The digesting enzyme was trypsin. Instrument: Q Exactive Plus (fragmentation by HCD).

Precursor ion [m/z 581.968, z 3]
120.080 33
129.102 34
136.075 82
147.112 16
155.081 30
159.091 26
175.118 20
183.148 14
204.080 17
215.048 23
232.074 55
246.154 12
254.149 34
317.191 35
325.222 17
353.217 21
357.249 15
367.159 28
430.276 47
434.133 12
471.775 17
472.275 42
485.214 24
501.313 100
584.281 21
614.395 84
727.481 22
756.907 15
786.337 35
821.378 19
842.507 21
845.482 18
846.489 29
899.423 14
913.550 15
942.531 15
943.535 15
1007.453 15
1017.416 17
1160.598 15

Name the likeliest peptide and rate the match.
AC(cam)PGVVSC(cam)ADILALAAR (prob. 0.99)

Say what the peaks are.
- int(PG), 155.081
- y1, 175.118
- a2, 204.080
- b2, 232.074
- y2, 246.154
- int(PGV), 254.149
- y3, 317.191
- int(PGVV), 353.217
- y4, 430.276
- int(SC(cam)AD), 434.133
- b5, 485.214
- y5, 501.313
- b6, 584.281
- y6, 614.395
- y7, 727.481
- y15^2, 756.907
- y8, 842.507
- y9, 913.550
- b10, 1017.416
- y11, 1160.598

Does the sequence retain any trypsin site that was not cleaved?
No.